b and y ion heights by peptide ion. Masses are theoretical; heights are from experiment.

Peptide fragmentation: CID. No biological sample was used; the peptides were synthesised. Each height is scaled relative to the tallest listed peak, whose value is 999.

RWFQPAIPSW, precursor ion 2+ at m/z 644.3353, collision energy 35
MZ 205.10 INT 23 y1 / MZ 292.13 INT 58 y2 / MZ 343.19 INT 2 b2 / MZ 358.19 INT 1 b5 2+ / MZ 389.18 INT 752 y3 / MZ 393.71 INT 3 b6 2+
MZ 450.25 INT 9 b7 2+ / MZ 490.26 INT 10 b3 / MZ 498.77 INT 12 b8 2+ / MZ 502.27 INT 23 y4 / MZ 542.29 INT 9 b9 2+ / MZ 573.30 INT 2 y5
MZ 618.31 INT 84 b4 / MZ 670.36 INT 65 y6 / MZ 715.37 INT 1 b5 / MZ 786.40 INT 25 b6 / MZ 798.41 INT 6 y7 / MZ 899.49 INT 999 b7
MZ 945.48 INT 1 y8 / MZ 996.54 INT 1 b8 / MZ 1083.57 INT 18 b9 / MZ 1131.56 INT 1 y9

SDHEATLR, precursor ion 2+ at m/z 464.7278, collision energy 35
MZ 175.12 INT 62 y1 / MZ 203.07 INT 8 b2 / MZ 235.09 INT 2 b4 2+ / MZ 288.20 INT 26 y2 / MZ 295.17 INT 3 y5 2+ / MZ 321.13 INT 4 b6 2+
MZ 340.13 INT 87 b3 / MZ 363.70 INT 999 y6 2+ / MZ 389.25 INT 64 y3 / MZ 421.21 INT 78 y7 2+ / MZ 460.29 INT 96 y4 / MZ 469.17 INT 9 b4
MZ 540.20 INT 34 b5 / MZ 589.33 INT 308 y5 / MZ 641.25 INT 15 b6 / MZ 726.39 INT 44 y6 / MZ 754.34 INT 17 b7 / MZ 841.42 INT 1 y7

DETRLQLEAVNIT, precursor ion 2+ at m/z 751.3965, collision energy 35
MZ 233.15 INT 11 y2 / MZ 245.08 INT 13 b2 / MZ 346.12 INT 8 b3 / MZ 347.19 INT 68 y3 / MZ 372.19 INT 11 b6 2+ / MZ 446.26 INT 28 y4
MZ 493.25 INT 8 b8 2+ / MZ 502.23 INT 22 b4 / MZ 517.30 INT 32 y5 / MZ 528.77 INT 48 b9 2+ / MZ 578.30 INT 126 b10 2+ / MZ 615.31 INT 57 b5
MZ 629.36 INT 43 y11 2+ / MZ 635.33 INT 358 b11 2+ / MZ 646.34 INT 59 y6 / MZ 691.87 INT 999 b12 2+ / MZ 693.88 INT 286 y12 2+ / MZ 743.37 INT 367 b6
MZ 759.42 INT 21 y7 / MZ 856.45 INT 87 b7 / MZ 887.48 INT 22 y8 / MZ 985.49 INT 103 b8 / MZ 1000.57 INT 27 y9 / MZ 1056.53 INT 97 b9
MZ 1155.60 INT 256 b10 / MZ 1156.67 INT 163 y10 / MZ 1257.72 INT 8 y11 / MZ 1269.64 INT 59 b11 / MZ 1382.73 INT 4 b12 / MZ 1386.76 INT 6 y12

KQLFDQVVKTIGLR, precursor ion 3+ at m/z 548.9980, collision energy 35
MZ 175.12 INT 15 y1 / MZ 257.16 INT 13 b2 / MZ 259.16 INT 1 b4 2+ / MZ 280.18 INT 4 y5 2+ / MZ 288.20 INT 5 y2 / MZ 316.67 INT 4 b5 2+
MZ 344.23 INT 33 y6 2+ / MZ 345.22 INT 91 y3 / MZ 370.24 INT 16 b3 / MZ 380.70 INT 5 b6 2+ / MZ 393.76 INT 35 y7 2+ / MZ 430.24 INT 15 b7 2+
MZ 443.30 INT 20 y8 2+ / MZ 458.31 INT 90 y4 / MZ 507.33 INT 307 y9 2+ / MZ 517.31 INT 16 b4 / MZ 559.36 INT 304 y5 / MZ 564.84 INT 38 y10 2+
MZ 594.34 INT 26 b10 2+ / MZ 632.34 INT 127 b5 / MZ 638.37 INT 145 y11 2+ / MZ 650.88 INT 16 b11 2+ / MZ 679.40 INT 2 b12 2+ / MZ 687.45 INT 231 y6
MZ 694.92 INT 451 y12 2+ / MZ 735.94 INT 6 b13 2+ / MZ 758.95 INT 999 y13 2+ / MZ 760.40 INT 165 b6 / MZ 786.52 INT 127 y7 / MZ 859.47 INT 89 b7
MZ 885.59 INT 21 y8 / MZ 958.54 INT 89 b8 / MZ 1013.65 INT 20 y9 / MZ 1086.63 INT 8 b9 / MZ 1128.67 INT 9 y10 / MZ 1275.74 INT 9 y11
MZ 1300.76 INT 1 b11